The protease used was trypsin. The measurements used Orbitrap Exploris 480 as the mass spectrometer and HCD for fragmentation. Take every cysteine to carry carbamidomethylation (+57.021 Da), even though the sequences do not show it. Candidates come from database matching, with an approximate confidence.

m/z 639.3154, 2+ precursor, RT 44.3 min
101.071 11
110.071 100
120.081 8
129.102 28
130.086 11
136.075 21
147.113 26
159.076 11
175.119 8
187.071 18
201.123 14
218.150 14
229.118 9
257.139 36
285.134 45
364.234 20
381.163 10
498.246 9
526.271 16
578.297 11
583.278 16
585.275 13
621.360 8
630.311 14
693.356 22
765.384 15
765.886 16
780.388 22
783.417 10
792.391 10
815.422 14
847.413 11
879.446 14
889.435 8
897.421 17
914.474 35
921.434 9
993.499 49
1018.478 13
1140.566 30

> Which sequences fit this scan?
HFNVSPSQYAK (confidence 0.99)

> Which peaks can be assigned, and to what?
101.071: immonium Q, 110.071: immonium H, 120.081: immonium F, 129.102: y1-H2O, 130.086: y1-NH3, 136.075: immonium Y, 147.113: y1, 201.123: y2-NH3, 218.150: y2, 257.139: a2, 285.134: b2, 381.163: b3-H2O, 498.246: b4, 578.297: y5-H2O, 585.275: b5, 630.311: parent-H2O 2+, 693.356: y6, 780.388: y7, 897.421: b8, 993.499: y9, 1140.566: y10